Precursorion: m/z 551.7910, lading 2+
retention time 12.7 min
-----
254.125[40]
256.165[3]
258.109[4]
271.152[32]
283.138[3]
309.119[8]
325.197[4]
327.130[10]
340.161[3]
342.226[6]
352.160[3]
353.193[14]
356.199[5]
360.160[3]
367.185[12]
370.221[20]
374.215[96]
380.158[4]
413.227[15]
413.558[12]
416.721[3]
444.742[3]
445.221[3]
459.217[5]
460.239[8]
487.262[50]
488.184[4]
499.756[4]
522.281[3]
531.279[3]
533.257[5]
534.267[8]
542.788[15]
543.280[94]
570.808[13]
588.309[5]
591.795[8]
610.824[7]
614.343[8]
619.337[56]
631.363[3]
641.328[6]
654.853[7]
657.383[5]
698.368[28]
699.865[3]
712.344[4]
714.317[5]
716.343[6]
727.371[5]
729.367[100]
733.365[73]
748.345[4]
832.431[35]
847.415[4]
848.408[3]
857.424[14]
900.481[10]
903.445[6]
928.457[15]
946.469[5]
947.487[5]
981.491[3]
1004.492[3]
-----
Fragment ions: 374.215 is y3+; 733.365 is y6+; 367.185 is y6++; 832.431 is y7+; 416.721 is y7++; 271.152 is b2+; 370.221 is b3+; 614.343 is b5+; 729.367 is b6+; 857.424 is b7+; 928.457 is b8+; 716.343 is y6-NH3+; 254.125 is b2-NH3+; 353.193 is b3-NH3+; 712.344 is b6-NH3+; 342.226 is a3+; 542.788 is precursor-H2O++; 543.280 is precursor-NH3++
Top hit: NRVPFDQAR
Confidence: confident, 99%
Modified residues: none; Theoretical neutral mass: 1101.5679 Da; Precursor mass error: -0.4 ppm; Share of listed intensity explained: 61%; Cleavages seen: 6 of 8; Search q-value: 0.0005; Source protein: DUF676 domain-containing protein (MXAN_2037, Q1DAQ6)

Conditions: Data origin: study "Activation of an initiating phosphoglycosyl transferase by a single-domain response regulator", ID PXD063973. The sample derives from Myxococcus xanthus DK 1622. Cells grown exponentially in 1% CTT broth; whole-cell SLS lysis, trypsin digest and DIA, or biotin labelling, streptavidin pull-down and on-bead digest with DDA; nanoLC C18, Orbitrap Exploris 480, HCD. Experimental condition: strain: DK1622 background; material: cells. Proteolytic enzyme: trypsin. Instrument: Orbitrap Exploris 480 (fragmentation by HCD).